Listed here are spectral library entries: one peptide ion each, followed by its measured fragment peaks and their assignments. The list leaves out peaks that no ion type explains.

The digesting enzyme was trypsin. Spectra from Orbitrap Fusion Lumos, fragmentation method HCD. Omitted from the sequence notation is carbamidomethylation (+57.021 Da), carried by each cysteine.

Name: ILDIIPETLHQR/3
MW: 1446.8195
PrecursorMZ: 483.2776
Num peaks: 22
175.118 4 y1
199.107 5 PE-CO internal
199.179 25 a2
201.122 23 LD-CO internal
215.138 7 TL internal
227.101 8 PE internal
227.174 7 b2
229.117 19 LD internal
303.176 4 y2
328.149 3 PET internal
342.200 14 b3
431.728 3 y7-H2O^2
440.234 8 y3
440.733 44 y7^2
497.275 4 y8^2
553.318 4 y4
654.365 19 y5
783.406 13 y6
862.448 2 y7-H2O
863.434 6 y7-NH3
880.458 100 y7
993.541 6 y8
ID confidence: high